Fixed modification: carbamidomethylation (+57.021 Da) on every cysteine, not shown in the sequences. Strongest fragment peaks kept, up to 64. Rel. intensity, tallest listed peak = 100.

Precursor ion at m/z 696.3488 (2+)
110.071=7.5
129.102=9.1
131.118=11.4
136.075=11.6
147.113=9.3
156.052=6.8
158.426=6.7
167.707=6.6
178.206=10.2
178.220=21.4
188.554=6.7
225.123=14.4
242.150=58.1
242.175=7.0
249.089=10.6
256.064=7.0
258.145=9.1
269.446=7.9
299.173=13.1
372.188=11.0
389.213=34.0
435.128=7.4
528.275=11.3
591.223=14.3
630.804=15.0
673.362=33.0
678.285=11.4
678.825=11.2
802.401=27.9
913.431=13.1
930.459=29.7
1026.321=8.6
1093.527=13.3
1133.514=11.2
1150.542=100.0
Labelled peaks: 147.113: y1, 389.213: y3, 673.362: y6, 802.401: y7, 930.459: y8, 1093.527: y9, 1150.542: y10, 242.150: b2, 299.173: b3, 129.102: y1-H2O, 258.145: y2-NH3, 372.188: y3-NH3, 913.431: y8-NH3, 1133.514: y10-NH3, 630.804: y11-H2O++, 225.123: b2-NH3, 136.075: immonium Y
Hits:
1) LQGYQEGNINQK | 0.99
Mods: none; Mass error: -0.8 ppm; Explained intensity: 70%; Cleavages seen: 7 of 11; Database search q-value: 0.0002; Precursor neutral mass: 1390.683 Da; Specificity: one end was not made by the enzyme

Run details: Instrument: Orbitrap Fusion ETD (fragmentation by HCD). No biological sample was used; the peptides were synthesised.